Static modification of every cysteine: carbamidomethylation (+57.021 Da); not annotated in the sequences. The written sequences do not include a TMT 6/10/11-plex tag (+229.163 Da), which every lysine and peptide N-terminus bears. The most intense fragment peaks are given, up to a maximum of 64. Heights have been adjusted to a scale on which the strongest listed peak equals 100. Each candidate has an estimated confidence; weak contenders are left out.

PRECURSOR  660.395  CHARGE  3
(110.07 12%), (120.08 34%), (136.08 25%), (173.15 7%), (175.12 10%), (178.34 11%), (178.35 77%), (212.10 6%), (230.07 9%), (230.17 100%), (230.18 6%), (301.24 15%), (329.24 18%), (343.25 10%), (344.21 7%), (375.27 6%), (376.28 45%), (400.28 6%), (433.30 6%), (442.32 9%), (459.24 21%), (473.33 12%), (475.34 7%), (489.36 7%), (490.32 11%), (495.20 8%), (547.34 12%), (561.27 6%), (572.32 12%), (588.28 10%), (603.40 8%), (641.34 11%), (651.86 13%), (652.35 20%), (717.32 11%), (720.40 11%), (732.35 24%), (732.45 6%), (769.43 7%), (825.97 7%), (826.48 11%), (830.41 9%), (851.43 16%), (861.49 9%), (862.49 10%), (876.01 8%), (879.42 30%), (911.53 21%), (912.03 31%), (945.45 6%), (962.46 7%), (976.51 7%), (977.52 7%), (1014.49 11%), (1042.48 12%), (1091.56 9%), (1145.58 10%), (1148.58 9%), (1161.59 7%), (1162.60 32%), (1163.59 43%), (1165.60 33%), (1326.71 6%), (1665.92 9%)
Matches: none found
Measured neutral mass: 1978.163 Da

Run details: The study's record names Homo sapiens and Mus musculus. The sample: material: patient-derived xenograft tumor; clinical group: ER-positive breast cancer; fraction: 05. Proteolysis: trypsin. Fragmentation by HCD; spectra measured on LTQ Orbitrap.